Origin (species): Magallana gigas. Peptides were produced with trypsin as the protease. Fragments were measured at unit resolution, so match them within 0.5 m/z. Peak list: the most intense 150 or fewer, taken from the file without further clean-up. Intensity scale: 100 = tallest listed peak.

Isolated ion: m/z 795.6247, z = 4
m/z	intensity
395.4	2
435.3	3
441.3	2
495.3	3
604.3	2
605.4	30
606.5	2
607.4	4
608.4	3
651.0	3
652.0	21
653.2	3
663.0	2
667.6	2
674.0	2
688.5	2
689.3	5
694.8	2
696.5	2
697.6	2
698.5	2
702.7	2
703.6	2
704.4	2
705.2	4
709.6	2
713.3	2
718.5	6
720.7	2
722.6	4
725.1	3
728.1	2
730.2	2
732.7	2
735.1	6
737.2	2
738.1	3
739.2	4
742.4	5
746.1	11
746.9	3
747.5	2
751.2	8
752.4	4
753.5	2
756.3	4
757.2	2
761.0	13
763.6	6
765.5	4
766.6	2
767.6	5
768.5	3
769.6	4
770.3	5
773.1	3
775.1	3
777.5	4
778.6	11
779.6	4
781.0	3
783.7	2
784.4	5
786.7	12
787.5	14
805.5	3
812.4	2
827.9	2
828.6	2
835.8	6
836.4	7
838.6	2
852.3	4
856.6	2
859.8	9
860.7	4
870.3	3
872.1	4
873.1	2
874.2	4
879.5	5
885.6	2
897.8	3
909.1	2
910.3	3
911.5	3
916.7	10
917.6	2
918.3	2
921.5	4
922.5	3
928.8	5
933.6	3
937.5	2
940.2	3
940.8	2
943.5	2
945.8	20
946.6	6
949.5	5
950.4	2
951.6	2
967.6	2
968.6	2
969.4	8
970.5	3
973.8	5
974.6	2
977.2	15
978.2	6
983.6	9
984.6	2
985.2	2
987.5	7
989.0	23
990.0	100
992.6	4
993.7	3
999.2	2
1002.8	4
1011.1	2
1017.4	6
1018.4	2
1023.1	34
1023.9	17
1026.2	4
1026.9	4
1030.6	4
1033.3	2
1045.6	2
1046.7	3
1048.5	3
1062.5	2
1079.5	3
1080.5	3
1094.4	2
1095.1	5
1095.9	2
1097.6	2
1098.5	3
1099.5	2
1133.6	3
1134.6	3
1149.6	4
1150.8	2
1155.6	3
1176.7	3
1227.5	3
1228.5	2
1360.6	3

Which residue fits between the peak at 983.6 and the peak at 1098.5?
Observed 114.9, residue mass 115.0, matched to aspartate (D).

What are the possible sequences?
ITMSGIHENDEPIELHDQQLQFYEHR (99%)

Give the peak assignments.
605.4 b11-H2O(2+), 652.0 y15(3+), 751.2 y5 or y11(2+), 859.8 y20(3+) or b22(3+), 879.5 y6, 916.7 y22(3+), 945.8 y23(3+), 977.2 y15(2+), 983.6 b9, 984.6 b9 M+1, 992.6 y7, 993.7 y7 M+1, 1023.1 y25(3+), 1098.5 b10, 1099.5 b10 M+1, 1227.5 b11, 1228.5 b11 M+1

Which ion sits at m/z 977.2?
The ion at m/z 977.2 is y15(2+), corresponding to the last 15 residues (PIELHDQQLQFYEHR), charge 2+.

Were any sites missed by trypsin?
Count: 0.

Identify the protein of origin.
NAD(+) kinase (CGI_10011101, K1QXJ1), residues 202 to 227.